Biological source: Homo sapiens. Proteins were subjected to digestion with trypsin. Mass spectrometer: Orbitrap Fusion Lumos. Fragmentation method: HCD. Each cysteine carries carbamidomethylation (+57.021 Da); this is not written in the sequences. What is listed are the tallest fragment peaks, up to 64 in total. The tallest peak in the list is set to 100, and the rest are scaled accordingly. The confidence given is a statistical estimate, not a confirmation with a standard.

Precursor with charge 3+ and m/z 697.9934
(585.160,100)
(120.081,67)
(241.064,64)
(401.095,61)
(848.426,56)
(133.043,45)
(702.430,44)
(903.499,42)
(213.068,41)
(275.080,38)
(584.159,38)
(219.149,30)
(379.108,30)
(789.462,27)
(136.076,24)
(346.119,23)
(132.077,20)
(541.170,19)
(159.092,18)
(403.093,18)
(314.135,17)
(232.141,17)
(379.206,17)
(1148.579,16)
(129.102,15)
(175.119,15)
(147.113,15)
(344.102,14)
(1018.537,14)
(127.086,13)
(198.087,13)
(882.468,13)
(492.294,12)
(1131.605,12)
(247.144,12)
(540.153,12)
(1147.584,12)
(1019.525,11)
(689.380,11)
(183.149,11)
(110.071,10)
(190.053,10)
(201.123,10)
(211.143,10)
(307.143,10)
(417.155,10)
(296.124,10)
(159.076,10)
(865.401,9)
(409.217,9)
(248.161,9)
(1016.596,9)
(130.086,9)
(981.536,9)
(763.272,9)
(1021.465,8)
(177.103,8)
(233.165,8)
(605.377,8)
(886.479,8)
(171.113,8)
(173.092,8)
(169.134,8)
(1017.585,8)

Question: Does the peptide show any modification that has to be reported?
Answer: Modifications to report: none.

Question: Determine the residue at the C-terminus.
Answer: It is arginine (R).

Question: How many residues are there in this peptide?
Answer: Peptide length = 20 residues.

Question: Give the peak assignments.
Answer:
* 120.081 = immonium F
* 133.043 = immonium C(cam)
* 175.119 = y1
* 232.141 = y2
* 275.080 = b2
* 296.124 = int(DPT-H2O)
* 314.135 = int(DPT)
* 346.119 = b3
* 379.206 = y3
* 417.155 = b4
* 492.294 = y4
* 605.377 = y5
* 702.430 = y6
* 763.272 = b8
* 789.462 = y7
* 886.479 = y8-NH3
* 903.499 = y8
* 1016.596 = y9
* 1131.605 = y10

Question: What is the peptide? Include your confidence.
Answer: NCAASGSDPTDLNSPLLFGR
Reliability: 0.90

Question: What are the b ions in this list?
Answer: b2, b3, b4 and b8.

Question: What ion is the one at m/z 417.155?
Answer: The peak at m/z 417.155 comes from b4, that is, the first 4 residues (NCAA), charge 1+.

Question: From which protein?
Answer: Dual E2 ubiquitin-conjugating enzyme/E3 ubiquitin-protein ligase BIRC6 (BIRC6, Q9NR09), residues 3403 to 3422.

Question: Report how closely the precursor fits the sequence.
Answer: The error is -5.1 ppm relative to the theoretical m/z of 697.9970.